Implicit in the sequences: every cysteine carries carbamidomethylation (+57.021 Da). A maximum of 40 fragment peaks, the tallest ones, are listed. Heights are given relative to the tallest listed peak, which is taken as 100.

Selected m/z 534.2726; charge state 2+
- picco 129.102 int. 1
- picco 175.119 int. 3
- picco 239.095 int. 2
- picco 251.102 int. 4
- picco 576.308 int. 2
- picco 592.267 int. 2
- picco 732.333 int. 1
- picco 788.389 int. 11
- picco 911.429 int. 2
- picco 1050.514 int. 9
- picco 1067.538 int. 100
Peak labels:
* 175.119 = y1 +R
* 911.429 = y8
* 1067.538 = p
Candidate: RFGAPSYNR (prob. 0.90)
Molecular formula: C47H70N16O13; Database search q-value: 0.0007; From protein: Phosphoglucomutase (pgm, P36938); Residues: 439-447; Organism: Escherichia coli

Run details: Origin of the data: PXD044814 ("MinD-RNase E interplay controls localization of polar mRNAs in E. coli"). Sample: Escherichia coli. Sample details: strain: chi1488 (minicell-producing); material: minicells (cell poles); extract: anti-GFP pull-down of MS2-GFP-bound RNA, on-bead tryptic digest. The peptides result from digestion with trypsin. Measured on Q Exactive Plus. Fragment m/z values are singly charged equivalents where a charge could be assigned, and as recorded otherwise.